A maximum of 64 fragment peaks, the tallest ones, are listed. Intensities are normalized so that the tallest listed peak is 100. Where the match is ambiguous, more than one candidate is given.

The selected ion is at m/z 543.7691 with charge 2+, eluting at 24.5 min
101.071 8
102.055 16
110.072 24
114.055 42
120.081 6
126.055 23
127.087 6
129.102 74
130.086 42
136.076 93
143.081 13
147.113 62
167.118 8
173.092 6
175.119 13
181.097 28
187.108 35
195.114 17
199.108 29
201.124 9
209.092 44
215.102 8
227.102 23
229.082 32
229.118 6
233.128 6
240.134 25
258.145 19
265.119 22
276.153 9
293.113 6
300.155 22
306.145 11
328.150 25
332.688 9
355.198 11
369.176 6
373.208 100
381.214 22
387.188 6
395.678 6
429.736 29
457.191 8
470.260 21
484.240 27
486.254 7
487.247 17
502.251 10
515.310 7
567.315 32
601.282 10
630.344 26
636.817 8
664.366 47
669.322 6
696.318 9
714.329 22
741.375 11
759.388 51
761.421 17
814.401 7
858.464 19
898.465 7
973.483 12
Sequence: [Acetyl]-ADVEKEPEK
ID confidence: 0.99
Chemical formula: C46H75N11O19
Monoisotopic mass: 1085.5241 Da
Intensity explained: 63%
Measured neutral mass: 1085.524 Da
Order taken from the database: none
Matched peaks:
m/z 102.055: imm(E)
m/z 114.055: b1
m/z 129.102: y1-H2O
m/z 130.086: y1-NH3
m/z 147.113: y1
m/z 187.108: int. DV-CO
m/z 199.108: int. EP-CO
m/z 201.124: int. VE-CO
m/z 209.092: int. EP-H2O
m/z 215.102: int. DV
m/z 227.102: int. EP
m/z 229.082: b2
m/z 229.118: int. VE
m/z 258.145: y2-H2O
m/z 276.153: y2
m/z 300.155: a3
m/z 328.150: b3
m/z 355.198: y3-H2O
m/z 369.176: int. EKE-H2O
m/z 373.208: y3
m/z 387.188: int. EKE
m/z 429.736: y7++
m/z 457.191: b4
m/z 484.240: y4-H2O
m/z 486.254: int. VEKE
m/z 487.247: y8++
m/z 502.251: y4
m/z 630.344: y5
m/z 696.318: b6-H2O
m/z 714.329: b6
m/z 741.375: y6-H2O
m/z 759.388: y6
m/z 858.464: y7
m/z 973.483: y8

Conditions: Biological source: Drosophila melanogaster. Digestion: trypsin. Data were collected with HCD fragmentation on Q Exactive.